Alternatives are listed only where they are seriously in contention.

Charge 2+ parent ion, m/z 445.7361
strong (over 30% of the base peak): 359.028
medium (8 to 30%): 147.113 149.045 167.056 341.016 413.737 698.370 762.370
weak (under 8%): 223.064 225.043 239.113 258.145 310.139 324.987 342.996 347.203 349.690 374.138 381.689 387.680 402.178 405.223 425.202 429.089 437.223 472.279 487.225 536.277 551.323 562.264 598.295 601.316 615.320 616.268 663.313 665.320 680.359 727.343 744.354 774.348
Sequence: KPEM[Oxidation]IEK (prob. 99%)
Modified residues: oxidation on M4
Molecular formula: C38H67N9O13S
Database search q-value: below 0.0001
Interpreted peaks: y6-CH4SO 698.370, y6 762.370, y1 147.113, precursor-CH4SO(2+) 413.737, precursor-NH3(2+) 437.223, int PEM[Oxidation] 374.138, y6(2+) 381.689, b6-CH4SO 680.359, y5 665.320, y4-CH4SO 472.279, int PEM[Oxidation]I 487.225, y5-CH4SO 601.316, y4 536.277, y2-H2O 258.145, b5-CH4SO 551.323, y6-CH4SO(2+) 349.690, b6-NH3 727.343, b6 744.354, int PEM[Oxidation]IE 616.268, b5-NH3 598.295, b5 615.320

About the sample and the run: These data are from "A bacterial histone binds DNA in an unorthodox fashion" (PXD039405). Proteins were subjected to digestion with trypsin. Fragmented by HCD.